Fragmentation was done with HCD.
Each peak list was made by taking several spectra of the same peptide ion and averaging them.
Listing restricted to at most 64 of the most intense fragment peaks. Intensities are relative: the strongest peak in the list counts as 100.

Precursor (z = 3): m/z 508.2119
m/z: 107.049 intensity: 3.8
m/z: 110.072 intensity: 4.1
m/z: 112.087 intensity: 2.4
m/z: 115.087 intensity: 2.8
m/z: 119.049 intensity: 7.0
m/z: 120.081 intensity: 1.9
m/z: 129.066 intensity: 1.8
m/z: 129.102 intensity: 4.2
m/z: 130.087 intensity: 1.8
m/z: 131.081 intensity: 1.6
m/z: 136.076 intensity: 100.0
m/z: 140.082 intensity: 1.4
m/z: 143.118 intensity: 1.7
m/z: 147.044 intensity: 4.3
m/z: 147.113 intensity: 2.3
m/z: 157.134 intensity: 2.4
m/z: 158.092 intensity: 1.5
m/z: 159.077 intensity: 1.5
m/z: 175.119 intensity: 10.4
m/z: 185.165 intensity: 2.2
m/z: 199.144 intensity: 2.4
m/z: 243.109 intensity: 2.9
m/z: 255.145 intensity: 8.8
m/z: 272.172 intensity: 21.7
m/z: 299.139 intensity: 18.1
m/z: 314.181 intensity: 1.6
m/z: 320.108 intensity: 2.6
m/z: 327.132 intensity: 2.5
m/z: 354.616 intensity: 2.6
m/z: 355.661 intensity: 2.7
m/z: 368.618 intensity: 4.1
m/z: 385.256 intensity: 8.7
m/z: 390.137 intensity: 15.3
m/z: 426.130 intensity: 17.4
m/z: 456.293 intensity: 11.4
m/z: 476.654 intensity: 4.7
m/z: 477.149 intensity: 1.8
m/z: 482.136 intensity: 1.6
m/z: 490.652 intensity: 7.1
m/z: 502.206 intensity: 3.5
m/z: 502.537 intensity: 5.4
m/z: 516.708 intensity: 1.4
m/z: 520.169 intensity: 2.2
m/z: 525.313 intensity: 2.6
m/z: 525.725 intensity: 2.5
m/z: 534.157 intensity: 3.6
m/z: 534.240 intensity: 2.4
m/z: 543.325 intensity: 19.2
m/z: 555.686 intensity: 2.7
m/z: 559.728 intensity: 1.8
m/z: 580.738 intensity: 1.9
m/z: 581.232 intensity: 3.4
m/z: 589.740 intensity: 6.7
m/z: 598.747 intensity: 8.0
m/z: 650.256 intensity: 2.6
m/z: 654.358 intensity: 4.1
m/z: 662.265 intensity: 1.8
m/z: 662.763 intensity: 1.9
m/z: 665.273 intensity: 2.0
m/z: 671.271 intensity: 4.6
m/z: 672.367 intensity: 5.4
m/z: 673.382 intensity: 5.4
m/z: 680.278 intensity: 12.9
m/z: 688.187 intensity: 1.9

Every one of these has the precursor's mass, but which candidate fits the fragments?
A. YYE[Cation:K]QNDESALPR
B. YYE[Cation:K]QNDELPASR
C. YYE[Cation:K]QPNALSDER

A, YYE[Cation:K]QNDESALPR.

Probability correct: 0.99
Annotated peaks: imm(R-NH3) = 112.09; internal-SA-CO = 131.08; imm(Y) = 136.08; y1-NH3 = 158.09; internal-SA = 159.08; y1 = 175.12; internal-QN = 243.11; y2-NH3 = 255.15; y2 = 272.17; a2 = 299.14; b2 = 327.13; y3 = 385.26; y4 = 456.29; prec-H2O³⁺ = 502.21; prec-NH3³⁺ = 502.54; y5-H2O = 525.31; y5 = 543.33; y10-H2O²⁺ = 589.74; y10²⁺ = 598.75; y6-H2O = 654.36; y11-H2O²⁺ = 671.27; y6 = 672.37; y11²⁺ = 680.28